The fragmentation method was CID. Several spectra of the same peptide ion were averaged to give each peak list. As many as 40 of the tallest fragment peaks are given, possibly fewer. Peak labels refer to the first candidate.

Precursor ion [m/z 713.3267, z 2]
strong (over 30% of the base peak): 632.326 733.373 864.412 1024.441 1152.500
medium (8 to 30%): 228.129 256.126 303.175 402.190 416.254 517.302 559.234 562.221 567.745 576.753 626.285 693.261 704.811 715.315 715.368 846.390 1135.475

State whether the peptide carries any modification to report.
Yes, it has carbamidomethylation on C5.

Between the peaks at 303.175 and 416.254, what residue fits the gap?
The interval measures 113.079 and matches leucine or isoleucine (L/I), residue mass 113.084.

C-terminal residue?
Residue: arginine (R).

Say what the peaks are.
228.129 [internal VQ]; 256.126 [b3-H2O]; 303.175 [y2]; 402.190 [b4]; 416.254 [y3]; 517.302 [y4]; 562.221 [b5]; 567.745 [y9-H2O++]; 576.753 [y9++]; 626.285 [y10++]; 632.326 [y5]; 693.261 [b6]; 715.368 [y6-H2O]; 733.373 [y6]; 864.412 [y7]; 1024.441 [y8]; 1135.475 [y9-NH3]; 1152.500 [y9]

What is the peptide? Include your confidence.
SSVQC(cam)MTDTLQR - confident, 99%

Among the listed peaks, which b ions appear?
b4, b5 and b6.

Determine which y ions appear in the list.
y2, y3, y4, y5, y6, y7, y8, y9 and y10.

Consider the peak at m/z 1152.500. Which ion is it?
Peak at m/z 1152.500, assigned y9: the last 9 residues (QCMTDTLQR), charge 1+.